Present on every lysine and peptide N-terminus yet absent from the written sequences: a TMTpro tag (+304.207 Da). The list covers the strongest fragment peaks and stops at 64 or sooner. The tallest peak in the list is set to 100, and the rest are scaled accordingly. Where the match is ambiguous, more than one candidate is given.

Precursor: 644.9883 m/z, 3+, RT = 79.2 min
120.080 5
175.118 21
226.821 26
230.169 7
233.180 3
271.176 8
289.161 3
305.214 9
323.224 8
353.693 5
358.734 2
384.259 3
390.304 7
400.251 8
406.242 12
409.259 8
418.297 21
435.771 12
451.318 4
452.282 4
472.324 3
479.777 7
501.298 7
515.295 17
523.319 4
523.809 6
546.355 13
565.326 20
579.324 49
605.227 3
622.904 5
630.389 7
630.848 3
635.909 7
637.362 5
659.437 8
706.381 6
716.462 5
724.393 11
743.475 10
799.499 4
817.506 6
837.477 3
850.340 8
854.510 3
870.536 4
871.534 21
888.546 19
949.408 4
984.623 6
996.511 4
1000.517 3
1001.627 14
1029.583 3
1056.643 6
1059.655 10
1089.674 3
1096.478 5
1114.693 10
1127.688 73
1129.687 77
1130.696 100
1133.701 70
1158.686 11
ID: FANSLFVNNW[Dioxidation]DNR
Reliability: 0.40
Alternatives: other [0.60]
Observed mass: 1931.943 Da
Marked peaks: y1 (175.12); y2 (289.16); y6 (850.34); y7 (949.41); y8 (1096.48); b1 (452.28); b2 (523.32); b3 (637.36); b4 (724.39); b5 (837.48); y4-NH3 (605.23); b4-H2O (706.38); imm(F) (120.08); whole tag (305.21)

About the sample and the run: Protease used: trypsin. Mass spectrometer used: Orbitrap Fusion Lumos.